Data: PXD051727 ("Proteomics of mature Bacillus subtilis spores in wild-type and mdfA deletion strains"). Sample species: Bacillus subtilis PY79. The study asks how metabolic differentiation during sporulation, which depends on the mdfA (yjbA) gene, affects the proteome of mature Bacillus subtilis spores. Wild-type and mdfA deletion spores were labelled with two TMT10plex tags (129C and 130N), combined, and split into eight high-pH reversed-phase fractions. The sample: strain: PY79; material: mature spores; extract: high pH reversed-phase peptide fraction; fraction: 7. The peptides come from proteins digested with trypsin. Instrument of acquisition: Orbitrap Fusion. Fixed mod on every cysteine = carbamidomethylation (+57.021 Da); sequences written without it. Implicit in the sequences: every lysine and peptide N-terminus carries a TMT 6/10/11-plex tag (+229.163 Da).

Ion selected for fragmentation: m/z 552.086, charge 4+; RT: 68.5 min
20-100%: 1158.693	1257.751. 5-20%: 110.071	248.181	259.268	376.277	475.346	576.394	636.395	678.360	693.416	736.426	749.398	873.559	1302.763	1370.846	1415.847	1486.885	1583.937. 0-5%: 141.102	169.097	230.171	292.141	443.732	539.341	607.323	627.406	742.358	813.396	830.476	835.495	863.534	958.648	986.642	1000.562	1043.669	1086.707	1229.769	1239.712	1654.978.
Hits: {"KTANIGDVIVCTVK": 0.99}
Modified residues: only the fixed ones; Calculated mass: 2204.3171 Da; Matched intensity: 63%; Bonds covered: 10 of 13; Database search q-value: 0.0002; Protein match: Large ribosomal subunit protein uL14 (rplN, P12875); Protein positions: 31-44; Taxon: Bacillus subtilis
Assigned peaks: y1 (376.277), y2 (475.346), y3 (576.394), y4 (736.426), y5 (835.495), b4 (873.559), b5 (986.642), b6 (1043.669), b7 (1158.693), b8 (1257.751), b9 (1370.846), a5 (958.648), a8 (1229.769), intact tag (230.171)